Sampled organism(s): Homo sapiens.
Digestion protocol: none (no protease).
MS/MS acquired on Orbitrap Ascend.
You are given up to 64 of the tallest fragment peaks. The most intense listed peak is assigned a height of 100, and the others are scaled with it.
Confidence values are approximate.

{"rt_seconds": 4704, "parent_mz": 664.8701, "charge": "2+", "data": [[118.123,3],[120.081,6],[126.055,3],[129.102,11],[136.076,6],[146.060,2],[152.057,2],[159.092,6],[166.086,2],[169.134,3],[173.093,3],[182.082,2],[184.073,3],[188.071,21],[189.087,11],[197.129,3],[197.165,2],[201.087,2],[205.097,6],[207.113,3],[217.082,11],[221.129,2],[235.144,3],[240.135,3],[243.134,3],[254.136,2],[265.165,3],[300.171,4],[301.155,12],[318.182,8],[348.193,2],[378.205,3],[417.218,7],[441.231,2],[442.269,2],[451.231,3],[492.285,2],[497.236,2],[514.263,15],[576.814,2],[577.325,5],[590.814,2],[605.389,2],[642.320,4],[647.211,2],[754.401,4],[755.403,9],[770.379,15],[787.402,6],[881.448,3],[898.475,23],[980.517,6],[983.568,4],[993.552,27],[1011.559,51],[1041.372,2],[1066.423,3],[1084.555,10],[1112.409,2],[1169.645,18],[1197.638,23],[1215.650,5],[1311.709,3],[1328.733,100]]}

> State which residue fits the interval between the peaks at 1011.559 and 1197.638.
The spacing of 186.079 matches tryptophan (W), whose residue mass is 186.079.

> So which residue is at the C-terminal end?
L/I, leucine or isoleucine.

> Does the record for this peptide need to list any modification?
Nope.

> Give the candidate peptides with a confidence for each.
{"RELDQQKLWL": "very high"}

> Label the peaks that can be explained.
precursor = 1328.733; b8 = 1011.559; b8-18 = 993.552; b7 = 898.475; b9 = 1197.638; a9 = 1169.645; b6 = 770.379; b4 = 514.263; y2 = 318.182; W immonium = 159.092; b5 = 642.320; y2-18 = 300.171; a8 = 983.568; b7-17 = 881.448; b9-17^2 = 590.814; b4-17 = 497.236; b7-17^2 = 441.231

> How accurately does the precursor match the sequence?
The deviation from the calculated m/z of 664.8697 is +0.6 ppm.

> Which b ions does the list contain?
b4, b5, b6, b7, b8 and b9.

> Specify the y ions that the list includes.
y2.